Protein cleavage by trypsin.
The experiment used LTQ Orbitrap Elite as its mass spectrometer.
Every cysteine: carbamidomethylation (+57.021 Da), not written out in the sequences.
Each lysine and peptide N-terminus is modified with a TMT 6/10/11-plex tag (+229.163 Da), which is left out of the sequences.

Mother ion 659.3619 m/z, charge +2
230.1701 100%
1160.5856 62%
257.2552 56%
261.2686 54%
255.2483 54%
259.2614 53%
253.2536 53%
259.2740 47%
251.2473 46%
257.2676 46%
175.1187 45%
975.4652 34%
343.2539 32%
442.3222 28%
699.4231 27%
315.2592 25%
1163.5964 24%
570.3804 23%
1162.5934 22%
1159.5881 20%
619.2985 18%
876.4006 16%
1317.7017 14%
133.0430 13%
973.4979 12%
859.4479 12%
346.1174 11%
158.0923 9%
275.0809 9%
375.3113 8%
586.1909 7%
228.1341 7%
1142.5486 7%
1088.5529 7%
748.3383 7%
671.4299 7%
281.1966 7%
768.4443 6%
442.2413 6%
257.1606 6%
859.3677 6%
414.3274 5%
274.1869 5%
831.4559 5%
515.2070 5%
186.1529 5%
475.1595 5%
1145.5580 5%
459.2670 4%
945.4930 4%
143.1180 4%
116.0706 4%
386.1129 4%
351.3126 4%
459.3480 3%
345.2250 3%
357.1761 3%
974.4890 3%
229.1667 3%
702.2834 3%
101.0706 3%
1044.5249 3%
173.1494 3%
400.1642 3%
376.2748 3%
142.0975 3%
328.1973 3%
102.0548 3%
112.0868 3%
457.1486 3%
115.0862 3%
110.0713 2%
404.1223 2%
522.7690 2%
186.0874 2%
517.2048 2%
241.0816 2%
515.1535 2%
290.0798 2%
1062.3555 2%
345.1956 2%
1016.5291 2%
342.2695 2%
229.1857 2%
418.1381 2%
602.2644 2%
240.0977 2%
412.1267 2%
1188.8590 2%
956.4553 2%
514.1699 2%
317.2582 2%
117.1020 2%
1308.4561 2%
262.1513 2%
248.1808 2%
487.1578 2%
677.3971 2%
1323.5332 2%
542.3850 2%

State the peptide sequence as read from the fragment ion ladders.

For precursor m/z 659.3619 and charge 2+: neutral mass 1316.709 Da.

y series, reading in from the C-terminus, initial value water plus a proton (19.018):
y1 175.1187: +156.1009 = R
y2 274.1869: +99.0682 = V
y3 345.2250: +71.0381 = A
y4 459.2670: +114.0420 = N
y5 619.2985: +160.0315 = C(+57.02)
y6 748.3383: +129.0398 = E
y7 876.4006: +128.0623 = Q
y8 975.4652: +99.0646 = V
MH+ minus the last y ion: 342.25 = L/I with the terminal +229.16

Here is the b series, read from the N-terminus and starting from a proton (1.007):
b1 343.2539: +342.2466 = L/I with the terminal +229.16
b2 442.3222: +99.0683 = V
b3 570.3804: +128.0582 = Q
b4 699.4231: +129.0427 = E
b5 859.4479: +160.0248 = C(+57.02)
b6 973.4979: +114.0500 = N
b7 1044.5249: +71.0270 = A
Subtract the last b ion from the whole peptide (MH+, less water): 255.18 = perhaps R + V (order unknown)

Calculated mass 1316.707 Da; matched peptide IVQECNAVR. The masses do not tell L from I, so that choice is not read from the ladders.

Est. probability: 99%
Peak labels:
immonium Q 101.07
immonium E 102.05
immonium R-NH3 112.09
immonium C(cam) 133.04
y1-NH3 158.09
y1 175.12
cleaved tag 230.17
y2-NH3 257.16
y2 274.19
a1 315.26
y3-NH3 328.20
b1 343.25
y3 345.23
CNA internal 346.12
VQE internal 357.18
ECN-H2O internal 386.11
ECN internal 404.12
a2 414.33
QEC internal 418.14
y4-NH3 442.24
b2 442.32
y4 459.27
ECNA internal 475.16
VQEC internal 517.20
a3 542.39
b3 570.38
y5-NH3 602.26
y5 619.30
a4 671.43
b4 699.42
y6 748.34
a5 831.46
y7-NH3 859.37
b5 859.45
y7 876.40
b6 973.50
y8 975.47
b7 1044.52